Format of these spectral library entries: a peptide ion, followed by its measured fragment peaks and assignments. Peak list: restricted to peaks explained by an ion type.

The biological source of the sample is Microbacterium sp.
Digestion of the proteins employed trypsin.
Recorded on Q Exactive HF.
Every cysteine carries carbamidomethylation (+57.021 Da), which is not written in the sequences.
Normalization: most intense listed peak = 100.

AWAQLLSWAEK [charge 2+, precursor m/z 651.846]
(129.103 16) [y1-18] (147.113 14) [y1] (159.092 68) [imm. W] (230.129 53) [a2] (258.124 100) [b2]
(347.194 18) [y3] (620.308 22) [y5] (846.477 20) [y7] (1045.567 46) [y9]
How sure: 99%